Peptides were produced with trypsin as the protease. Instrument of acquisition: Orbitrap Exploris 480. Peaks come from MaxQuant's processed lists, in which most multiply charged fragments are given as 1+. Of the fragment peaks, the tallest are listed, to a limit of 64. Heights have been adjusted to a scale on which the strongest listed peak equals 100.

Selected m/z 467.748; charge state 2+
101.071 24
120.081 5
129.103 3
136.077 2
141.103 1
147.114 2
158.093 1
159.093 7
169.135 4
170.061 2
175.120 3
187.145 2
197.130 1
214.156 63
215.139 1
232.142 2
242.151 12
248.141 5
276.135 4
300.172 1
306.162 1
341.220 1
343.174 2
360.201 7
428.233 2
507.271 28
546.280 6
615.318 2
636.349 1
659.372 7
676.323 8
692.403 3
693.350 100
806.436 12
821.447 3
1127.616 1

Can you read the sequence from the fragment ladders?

A neutral mass of 933.481 Da follows from the precursor at m/z 467.748 with charge 2+.

Take water plus a proton (19.018) as the start and read the y series from the C-terminus:
y1 175.120: +156.102 = R
y2 232.142: +57.022 = G
y3 360.201: +128.059 = Q
y4 507.271: +147.070 = F
y5 693.350: +186.079 = W
y6 806.436: +113.086 = L/I
Remaining mass between the last y ion and MH+: 128.05 = A with the terminal +57.02

b ladder (N-terminus first), start = proton (1.007):
b2 242.151: +241.144 = a gap consistent with L/I + Q
b3 428.233: +186.082 = W

The peptide that matches is (cam)-ALWFQGR, with a calculated mass of 933.482 Da. Telling L from I takes more than these masses.

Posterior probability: 85%
Ion assignments: a1 101.071, immonium F 120.081, y1-NH3 158.093, immonium W 159.093, y1 175.120, a2 214.156, y2 232.142, b2 242.151, int FQ-CO 248.141, int FQ 276.135, int LW 300.172, y3-NH3 343.174, y3 360.201, b3 428.233, y4 507.271, y5-NH3 676.323, y5 693.350, y6 806.436